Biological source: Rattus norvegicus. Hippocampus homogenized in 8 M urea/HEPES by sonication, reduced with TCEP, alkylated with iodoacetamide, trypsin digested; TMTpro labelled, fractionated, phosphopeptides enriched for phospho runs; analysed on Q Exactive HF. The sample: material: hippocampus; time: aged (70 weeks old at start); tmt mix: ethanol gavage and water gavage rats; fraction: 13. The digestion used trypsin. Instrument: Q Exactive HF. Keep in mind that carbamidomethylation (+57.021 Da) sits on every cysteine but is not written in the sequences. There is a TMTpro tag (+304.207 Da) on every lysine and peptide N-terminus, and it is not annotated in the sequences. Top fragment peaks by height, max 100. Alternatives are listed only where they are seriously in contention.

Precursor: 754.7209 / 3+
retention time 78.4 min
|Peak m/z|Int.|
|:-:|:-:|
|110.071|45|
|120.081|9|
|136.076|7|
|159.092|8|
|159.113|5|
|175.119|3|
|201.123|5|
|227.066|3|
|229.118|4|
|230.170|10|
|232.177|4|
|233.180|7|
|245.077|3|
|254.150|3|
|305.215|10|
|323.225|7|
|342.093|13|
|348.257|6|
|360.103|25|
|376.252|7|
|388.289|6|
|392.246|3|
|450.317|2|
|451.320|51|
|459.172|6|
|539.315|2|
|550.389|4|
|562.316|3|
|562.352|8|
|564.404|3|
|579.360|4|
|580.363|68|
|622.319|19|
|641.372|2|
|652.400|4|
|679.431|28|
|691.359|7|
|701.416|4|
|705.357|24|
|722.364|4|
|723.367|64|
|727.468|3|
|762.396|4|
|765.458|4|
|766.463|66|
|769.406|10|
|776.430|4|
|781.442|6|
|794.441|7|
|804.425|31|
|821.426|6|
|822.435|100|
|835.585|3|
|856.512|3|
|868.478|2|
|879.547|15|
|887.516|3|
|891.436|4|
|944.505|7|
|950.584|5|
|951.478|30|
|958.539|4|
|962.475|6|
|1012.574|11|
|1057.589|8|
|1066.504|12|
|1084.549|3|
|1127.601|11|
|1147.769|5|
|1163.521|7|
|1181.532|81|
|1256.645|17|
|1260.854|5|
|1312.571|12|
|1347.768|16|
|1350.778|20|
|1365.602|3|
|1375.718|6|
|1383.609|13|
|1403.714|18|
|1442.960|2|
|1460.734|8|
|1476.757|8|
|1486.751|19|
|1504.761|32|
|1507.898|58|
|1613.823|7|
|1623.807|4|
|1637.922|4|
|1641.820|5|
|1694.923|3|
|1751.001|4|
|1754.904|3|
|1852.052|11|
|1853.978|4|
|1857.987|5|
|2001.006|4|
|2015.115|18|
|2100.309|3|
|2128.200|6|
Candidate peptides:
  AMDTVEDDMAISVEK	confident, 99%
Calculated monoisotopic mass: 2261.1416 Da
Mass error: -0.3 ppm
Bond coverage: 13 of 14
Source protein: Squalene synthase (Fdft1, Q02769)
Taxon: Rattus norvegicus
Neutral mass: 2261.141 Da
Stretches of unproven order: M2-D3
Assigned peaks: internal-TV 201.123 | internal-ED-H2O 227.066 | internal-VE 229.118 | internal-ED 245.077 | tag ion 305.215 | internal-EDD-H2O 342.093 | a1 348.257 | internal-EDD 360.103 | b1 376.252 | y1 451.320 | internal-VEDD 459.172 | y2-H2O 562.352 | y2 580.363 | b3 622.319 | y3 679.431 | b4-H2O 705.357 | b4 723.367 | y4 766.463 | a5 794.441 | b5-H2O 804.425 | b5 822.435 | y5 879.547 | y6 950.584 | b6 951.478 | b7 1066.504 | b8-H2O 1163.521 | b8 1181.532 | b9 1312.571 | b10-H2O 1365.602 | b10 1383.609 | y12-NH3 1623.807
Probable second peptide in the scan: SFIEYIK, charge 2, m/z 754.45; its peaks: b2 539.315 | y2 564.404 | b3 652.400 | y3 727.468 | b4 781.442 | y4 856.512 | b5 944.505 | b6 1057.589